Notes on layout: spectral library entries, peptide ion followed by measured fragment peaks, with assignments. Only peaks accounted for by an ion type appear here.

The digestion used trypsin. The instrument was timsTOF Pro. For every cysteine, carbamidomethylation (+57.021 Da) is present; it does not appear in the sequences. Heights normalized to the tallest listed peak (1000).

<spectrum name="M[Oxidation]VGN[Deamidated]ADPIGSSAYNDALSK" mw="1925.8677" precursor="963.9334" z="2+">
<Mz>419.1600 490.1890 533.2830 605.2170 647.3300 661.8270 787.3660 803.8660 815.3570 881.4310 955.4350 968.4550 1095.4880 1112.5170 1322.6591 1437.6760 1623.7440 1680.7670 1926.8640</Mz>
<rel_int>18 63 20 118 45 21 26 18 39 48 23 30 51 120 74 82 67 209 1000</rel_int>
<ion>"b4" "b5" "y5" "b6" "y6" "y13^2" "a8" "y16-NH3^2" "b8" "y8" "prec-NH3^2" "y9" "y11-NH3" "y11" "y13" "y14" "y16" "y17" "prec"</ion>
</spectrum>
Chance of being right: 98%

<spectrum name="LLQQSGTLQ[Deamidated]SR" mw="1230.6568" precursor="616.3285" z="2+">
<Mz>262.1480 303.1700 355.2370 391.1970 504.2800 605.3360 662.3420 731.3590 749.3770 860.4230 877.4320 952.5090 987.4850 988.4710 1005.4910 1101.5560</Mz>
<rel_int>68 73 297 217 225 88 396 116 676 136 1000 67 371 399 632 68</rel_int>
<ion>"y2" "y5^2" "b3" "y3" "y4" "y5" "y6" "y7-H2O" "y7" "y8-NH3" "y8" "b9-H2O" "y9-H2O" "y9-NH3" "y9" "y10-NH3"</ion>
</spectrum>
Chance of being right: 99%

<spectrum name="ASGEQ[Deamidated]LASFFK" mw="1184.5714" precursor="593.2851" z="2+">
<Mz>272.1560 403.1430 474.1770 528.2790 599.3150 640.2970 712.3970 823.4320 841.4410 1027.4990 1096.5270 1114.5330</Mz>
<rel_int>108 96 174 494 773 106 636 189 1000 787 291 247</rel_int>
<ion>"internal LAS" "internal SGEQ[Deamidated]" "b5" "y4" "y5" "b7-H2O" "y6" "y7-H2O" "y7" "y9" "y10-H2O" "y10"</ion>
</spectrum>
Chance of being right: 99%